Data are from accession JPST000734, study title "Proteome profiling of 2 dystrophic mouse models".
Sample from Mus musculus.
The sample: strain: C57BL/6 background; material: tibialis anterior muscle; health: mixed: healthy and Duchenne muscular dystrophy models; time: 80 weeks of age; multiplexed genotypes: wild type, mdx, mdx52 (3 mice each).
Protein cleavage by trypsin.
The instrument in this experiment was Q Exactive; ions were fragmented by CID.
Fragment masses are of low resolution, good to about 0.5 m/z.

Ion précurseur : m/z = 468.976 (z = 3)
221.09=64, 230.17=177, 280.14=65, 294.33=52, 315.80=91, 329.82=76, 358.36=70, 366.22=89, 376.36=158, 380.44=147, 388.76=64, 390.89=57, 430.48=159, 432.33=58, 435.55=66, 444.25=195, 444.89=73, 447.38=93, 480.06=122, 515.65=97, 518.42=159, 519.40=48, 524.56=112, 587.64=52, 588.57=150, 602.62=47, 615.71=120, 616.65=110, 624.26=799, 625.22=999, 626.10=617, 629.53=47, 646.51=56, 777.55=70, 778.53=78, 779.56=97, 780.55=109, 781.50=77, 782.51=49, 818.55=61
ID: (tmt)-K(tmt)ATQAAK(tmt)
Reliability: near certain, 99%
Elemental formula: C54[13C]12H116N13[15N]3O16
Monoisotopic mass: 1403.9069 Da
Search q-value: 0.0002
Residues whose order the peaks leave open: none
Peak annotations:
294.33,b1^2
329.82,b2^2
358.36,y1-18
376.36,y1
380.44,b3^2
430.48,y2-17
444.25,b4^2
447.38,y2
480.06,b5^2
515.65,b6^2
518.42,y3
519.40,y3+i
587.64,b1
646.51,y4
818.55,y6